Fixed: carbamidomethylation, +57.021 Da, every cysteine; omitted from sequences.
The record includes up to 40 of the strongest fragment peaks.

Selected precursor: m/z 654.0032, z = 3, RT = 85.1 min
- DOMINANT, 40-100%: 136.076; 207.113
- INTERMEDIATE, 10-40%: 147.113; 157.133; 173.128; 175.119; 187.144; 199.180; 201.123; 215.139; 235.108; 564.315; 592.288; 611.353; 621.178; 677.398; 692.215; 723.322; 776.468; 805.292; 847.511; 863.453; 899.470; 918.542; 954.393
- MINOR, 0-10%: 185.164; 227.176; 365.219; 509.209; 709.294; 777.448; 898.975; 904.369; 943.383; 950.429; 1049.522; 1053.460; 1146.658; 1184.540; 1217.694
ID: YAAENGHAEVAAVLAQFAK (prob. 99%)
Formula: C88H134N24O27
Theoretical neutral mass: 1958.9850 Da
Share of listed intensity explained: 61%
Bonds covered: 12 of 18
Protein match: Ankyrin repeat protein 1 (GL50803_009030, A8BXV9)
Protein positions: 167-185
Neutral mass: 1958.988 Da
Order not fixed by the main ion series: A3-H7, A15-Q16, F17-A18
Fragment ions: Imm-Y = 136.076 | y1 = 147.113 | y2-NH3 = 201.123 | a2 = 207.113 | b2 = 235.108 | y3 = 365.219 | y5 = 564.315 | y6 = 677.398 | y7 = 776.468 | y8 = 847.511 | y17++ = 863.453 | y18++ = 898.975 | y18++ isotope = 899.470 | y9 = 918.542 | b9 = 943.383 | y11 = 1146.658 | b12 = 1184.540 | y12 = 1217.694

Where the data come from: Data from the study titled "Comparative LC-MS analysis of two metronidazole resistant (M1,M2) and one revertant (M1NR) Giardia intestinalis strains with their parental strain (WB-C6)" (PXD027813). The sample was obtained from Giardia lamblia ATCC 50803. Protein digestion was performed with trypsin. Run on Q Exactive Plus, fragmented with HCD.